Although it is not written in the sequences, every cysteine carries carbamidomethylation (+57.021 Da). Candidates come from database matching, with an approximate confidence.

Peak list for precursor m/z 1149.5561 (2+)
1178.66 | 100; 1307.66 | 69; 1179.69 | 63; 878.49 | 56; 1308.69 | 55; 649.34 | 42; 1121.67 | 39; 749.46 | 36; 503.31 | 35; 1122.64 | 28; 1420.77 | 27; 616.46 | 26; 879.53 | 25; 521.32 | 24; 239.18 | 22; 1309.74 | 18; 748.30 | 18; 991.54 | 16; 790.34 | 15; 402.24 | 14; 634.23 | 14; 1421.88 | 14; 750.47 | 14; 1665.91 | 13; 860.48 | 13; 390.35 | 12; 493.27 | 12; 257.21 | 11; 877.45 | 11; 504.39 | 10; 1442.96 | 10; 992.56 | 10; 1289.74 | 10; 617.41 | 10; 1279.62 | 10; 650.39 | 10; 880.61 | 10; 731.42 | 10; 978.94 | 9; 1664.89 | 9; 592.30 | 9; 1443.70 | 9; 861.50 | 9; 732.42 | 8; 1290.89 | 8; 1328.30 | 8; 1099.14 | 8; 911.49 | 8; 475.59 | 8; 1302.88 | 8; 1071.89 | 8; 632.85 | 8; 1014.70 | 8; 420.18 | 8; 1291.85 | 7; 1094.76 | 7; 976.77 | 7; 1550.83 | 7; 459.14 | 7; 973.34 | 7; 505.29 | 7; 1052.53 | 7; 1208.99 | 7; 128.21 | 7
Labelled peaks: 128.21 -> a1+, 239.18 -> b2-H2O+, 257.21 -> b2+, 390.35 -> y4+, 402.24 -> b3-H2O+, 420.18 -> b3+, 493.27 -> a4+, 503.31 -> b4-H2O+, 504.39 -> b4-H2O+ M+1, 505.29 -> y5+, 521.32 -> b4+, 592.30 -> y6+, 616.46 -> b5-H2O+, 617.41 -> b5-H2O+ M+1, 649.34 -> y7+, 650.39 -> y7+ M+1, 731.42 -> b6-H2O+ or y8-NH3+, 748.30 -> y8+, 749.46 -> b6+, 750.47 -> b6+ M+1, 860.48 -> b7-H2O+ or y9-NH3+, 877.45 -> y9+, 878.49 -> b7+, 879.53 -> b7+ M+1, 991.54 -> b8+, 992.56 -> b8+ M+1, 1121.67 -> y11+, 1122.64 -> y11+ M+1, 1178.66 -> y12+, 1179.69 -> y12+ M+1, 1289.74 -> y13-H2O+, 1290.89 -> y13-H2O+ M+1, 1307.66 -> y13+, 1308.69 -> y13+ M+1, 1420.77 -> y14+, 1421.88 -> y14+ M+1, 1550.83 -> b13+, 1664.89 -> y16+
ID: [Acetyl]-LTYTLDEIEGPFEVGSDGSVK
Chance of being right: 80%
Other contenders: something else - 20%
Observed mass: 2297.098 Da

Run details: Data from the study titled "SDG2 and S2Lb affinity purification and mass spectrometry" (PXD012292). Origin (species): Arabidopsis thaliana. Recorded for this sample: material: seedlings; time: 10 days old. Proteins were proteolysed with trypsin. Source instrument: Orbitrap Fusion. Fragment tolerance: 0.5 m/z.